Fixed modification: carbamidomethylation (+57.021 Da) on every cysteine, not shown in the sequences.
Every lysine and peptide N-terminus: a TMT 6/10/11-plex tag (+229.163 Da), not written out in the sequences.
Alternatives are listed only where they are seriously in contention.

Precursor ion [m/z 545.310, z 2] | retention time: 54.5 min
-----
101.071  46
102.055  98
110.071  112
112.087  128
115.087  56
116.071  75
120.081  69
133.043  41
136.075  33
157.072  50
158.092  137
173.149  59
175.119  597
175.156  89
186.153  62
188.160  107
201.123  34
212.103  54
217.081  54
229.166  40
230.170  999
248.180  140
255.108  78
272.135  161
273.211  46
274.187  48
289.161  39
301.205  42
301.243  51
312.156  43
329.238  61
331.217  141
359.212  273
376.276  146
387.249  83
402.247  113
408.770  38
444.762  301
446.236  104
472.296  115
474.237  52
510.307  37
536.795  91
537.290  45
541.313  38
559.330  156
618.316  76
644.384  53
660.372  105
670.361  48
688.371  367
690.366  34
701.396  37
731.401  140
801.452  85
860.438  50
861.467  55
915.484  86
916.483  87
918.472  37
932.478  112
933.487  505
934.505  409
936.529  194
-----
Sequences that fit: {"EISELNR": 0.50, "EISEINR": 0.50}
Neutral mass: 1088.605 Da
Assignments, taking the likeliest candidate:
* 102.06 = immonium E
* 112.09 = immonium R-NH3
* 158.09 = y1-NH3
* 175.12 = y1
* 230.17 = whole tag
* 272.14 = y2-NH3
* 289.16 = y2
* 331.22 = a1
* 359.21 = b1
* 402.25 = y3
* 472.30 = b2
* 536.80 = parent-NH3^2
* 541.31 = b3-H2O
* 559.33 = b3
* 618.32 = y5
* 660.37 = a4
* 670.36 = b4-H2O
* 688.37 = b4
* 731.40 = y6
* 801.45 = b5
* 915.48 = b6
* 916.48 = b6 13C

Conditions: Sample source (organism): Equus caballus. Sample conditions: material: saliva; mixed conditions: acute abdominal disease and healthy horses with pooled internal standard. Enzymatic digestion was performed using trypsin. Measured on Q Exactive Plus.